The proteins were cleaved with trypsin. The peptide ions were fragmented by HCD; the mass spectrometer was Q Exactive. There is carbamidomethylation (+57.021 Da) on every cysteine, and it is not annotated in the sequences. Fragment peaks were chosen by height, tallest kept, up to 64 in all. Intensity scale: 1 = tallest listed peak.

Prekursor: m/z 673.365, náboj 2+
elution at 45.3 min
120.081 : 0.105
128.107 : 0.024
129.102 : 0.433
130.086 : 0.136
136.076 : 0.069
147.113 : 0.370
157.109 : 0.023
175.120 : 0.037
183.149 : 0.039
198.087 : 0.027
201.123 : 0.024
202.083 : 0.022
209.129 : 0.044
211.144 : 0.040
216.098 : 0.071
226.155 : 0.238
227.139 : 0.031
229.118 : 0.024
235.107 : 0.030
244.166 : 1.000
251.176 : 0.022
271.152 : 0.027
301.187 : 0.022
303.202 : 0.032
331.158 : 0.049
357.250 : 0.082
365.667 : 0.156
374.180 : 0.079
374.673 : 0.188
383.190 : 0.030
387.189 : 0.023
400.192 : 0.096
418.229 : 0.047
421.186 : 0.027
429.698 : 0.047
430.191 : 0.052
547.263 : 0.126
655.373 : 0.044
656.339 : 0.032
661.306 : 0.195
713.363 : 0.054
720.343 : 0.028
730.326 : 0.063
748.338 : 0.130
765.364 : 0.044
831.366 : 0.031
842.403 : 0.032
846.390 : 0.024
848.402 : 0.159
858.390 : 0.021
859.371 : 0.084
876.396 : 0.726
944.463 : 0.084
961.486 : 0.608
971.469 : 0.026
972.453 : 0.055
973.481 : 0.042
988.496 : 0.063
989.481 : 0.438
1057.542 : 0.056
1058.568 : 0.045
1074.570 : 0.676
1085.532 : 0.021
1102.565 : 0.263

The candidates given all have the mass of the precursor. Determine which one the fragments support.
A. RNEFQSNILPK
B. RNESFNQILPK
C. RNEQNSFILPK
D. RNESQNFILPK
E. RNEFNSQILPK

E; RNEFNSQILPK. b and y ions with a match: 9 for A, 10 for B, 8 for C, 8 for D and 13 for E.

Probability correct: 0.99
Peak annotations: F immonium at 120.081, y(1)-H2O at 129.102, y(1)-NH3 at 130.086, y(1) at 147.113, int LP-CO at 183.149, int SQ-H2O at 198.087, int NS at 202.083, int LP at 211.144, int SQ at 216.098, y(2)-H2O at 226.155, y(2)-NH3 at 227.139, y(2) at 244.166, b(2) at 271.152, b(5)^2+ at 331.158, y(3) at 357.250, b(6)-H2O^2+ at 365.667, b(6)^2+ at 374.673, b(3) at 400.192, b(7)-H2O^2+ at 429.698, b(7)-NH3^2+ at 430.191, b(4) at 547.263, b(5) at 661.306, a(6) at 720.343, b(6)-H2O at 730.326, b(6) at 748.338, a(7) at 848.402, b(7)-H2O at 858.390, b(7)-NH3 at 859.371, b(7) at 876.396, a(8) at 961.486, b(8)-H2O at 971.469, b(8)-NH3 at 972.453, b(8) at 989.481, a(9) at 1074.570, b(9)-NH3 at 1085.532, b(9) at 1102.565